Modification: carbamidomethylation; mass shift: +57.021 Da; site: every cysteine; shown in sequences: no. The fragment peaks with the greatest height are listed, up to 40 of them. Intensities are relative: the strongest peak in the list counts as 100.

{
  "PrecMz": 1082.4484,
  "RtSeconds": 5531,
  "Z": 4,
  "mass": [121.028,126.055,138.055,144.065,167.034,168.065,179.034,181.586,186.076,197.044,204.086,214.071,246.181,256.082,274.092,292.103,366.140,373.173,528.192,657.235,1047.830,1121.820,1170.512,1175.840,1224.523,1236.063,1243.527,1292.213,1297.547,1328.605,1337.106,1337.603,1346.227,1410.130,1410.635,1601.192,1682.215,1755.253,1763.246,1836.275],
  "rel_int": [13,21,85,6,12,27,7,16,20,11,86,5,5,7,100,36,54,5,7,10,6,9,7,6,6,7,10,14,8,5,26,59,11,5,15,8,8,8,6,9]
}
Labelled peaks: none
Putative peptide: unknown

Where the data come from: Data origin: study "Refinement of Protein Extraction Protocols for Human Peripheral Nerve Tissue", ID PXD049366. Sample species: Homo sapiens. Sample conditions: material: sural nerve tissue, fresh frozen; extract: RIPA buffer, Bullet Blender. Proteolytic enzyme: trypsin. Instrument and fragmentation method: Orbitrap Eclipse, HCD.